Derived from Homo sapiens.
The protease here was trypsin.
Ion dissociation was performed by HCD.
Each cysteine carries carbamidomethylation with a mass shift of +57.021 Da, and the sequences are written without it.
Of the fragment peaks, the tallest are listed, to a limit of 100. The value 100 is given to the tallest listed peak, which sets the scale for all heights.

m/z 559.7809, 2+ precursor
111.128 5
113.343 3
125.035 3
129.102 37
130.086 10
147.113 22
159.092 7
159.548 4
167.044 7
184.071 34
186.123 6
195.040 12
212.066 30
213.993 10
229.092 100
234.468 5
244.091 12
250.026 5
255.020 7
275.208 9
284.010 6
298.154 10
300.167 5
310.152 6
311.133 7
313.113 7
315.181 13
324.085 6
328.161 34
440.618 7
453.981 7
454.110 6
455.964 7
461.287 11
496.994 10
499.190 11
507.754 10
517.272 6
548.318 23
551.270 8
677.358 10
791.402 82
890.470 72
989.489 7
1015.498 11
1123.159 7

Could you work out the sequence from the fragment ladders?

With a charge of 2+, the precursor at m/z 559.7809 amounts to 1117.547 Da as a neutral molecule.

With water plus a proton (19.018) as the starting point, the y ladder from the C-terminus reads:
y1 147.113: +128.095 = K
y2 275.208: +128.095 = K
y3 461.287: +186.079 = W
y4 548.318: +87.031 = S
y5 677.358: +129.040 = E
y6 791.402: +114.044 = N
y7 890.470: +99.068 = V
The last y ion falls 228.08 short of MH+, which corresponds to a gap (could be M + P, or N + N, in either order)

b series (read from the N-terminus; start 1.007, a proton):
b2 229.092: +228.085 = a gap (could be M + P, or N + N, in either order)
b3 328.161: +99.069 = V

Combined: <228.085>VNESWKK. These steps give only the mass of each gap.

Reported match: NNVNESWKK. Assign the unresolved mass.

NN accounts for the 228.085 gap (calc. 228.086).
Peptide mass: 1117.552 Da (calculated).

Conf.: 0.99
Identified fragments: 229.09 b_2; 791.40 y_6; 890.47 y_7; 129.10 y_1-H2O; 328.16 b_3; 212.07 b_2-NH3; 548.32 y_4; 147.11 y_1; 315.18 WK internal; 244.09 NE internal; 461.29 y_3; 677.36 y_5; 130.09 y_1-NH3; 275.21 y_2; 551.27 precursor-NH3²⁺; 311.13 b_3-NH3; 159.09 Imm-W; 310.15 b_3-H2O; 300.17 a_3